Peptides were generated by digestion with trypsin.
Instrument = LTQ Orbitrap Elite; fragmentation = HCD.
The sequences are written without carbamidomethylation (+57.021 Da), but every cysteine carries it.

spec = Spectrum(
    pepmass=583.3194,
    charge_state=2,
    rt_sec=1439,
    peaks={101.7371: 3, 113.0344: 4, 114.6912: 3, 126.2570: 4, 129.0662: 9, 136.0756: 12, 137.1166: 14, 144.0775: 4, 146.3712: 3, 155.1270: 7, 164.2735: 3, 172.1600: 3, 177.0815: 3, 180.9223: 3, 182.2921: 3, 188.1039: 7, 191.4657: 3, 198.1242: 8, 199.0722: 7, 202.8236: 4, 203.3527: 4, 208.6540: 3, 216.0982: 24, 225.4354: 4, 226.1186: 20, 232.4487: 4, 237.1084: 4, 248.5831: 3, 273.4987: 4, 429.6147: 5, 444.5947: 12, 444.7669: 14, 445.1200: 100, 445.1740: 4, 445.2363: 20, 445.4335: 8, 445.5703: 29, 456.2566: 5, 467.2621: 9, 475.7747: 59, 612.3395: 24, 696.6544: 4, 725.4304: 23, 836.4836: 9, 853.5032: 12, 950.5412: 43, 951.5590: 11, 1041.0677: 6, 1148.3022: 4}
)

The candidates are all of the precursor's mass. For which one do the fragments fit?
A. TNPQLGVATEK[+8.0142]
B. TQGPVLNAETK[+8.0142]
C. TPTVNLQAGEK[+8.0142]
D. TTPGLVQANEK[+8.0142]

Answer: A
Matches among the b and y ions: 7 for A, 2 for B, 1 for C and 1 for D.

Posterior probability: 99%
Explained peaks: 475.7747 y(9)(2+), 950.5412 y(9), 612.3395 y(6), 216.0982 b(2), 725.4304 y(7), 137.1166 y(1)-18, 467.2621 y(9)-17(2+), 199.0722 b(2)-17, 188.1039 a(2), 155.1270 y(1), 456.2566 y(4)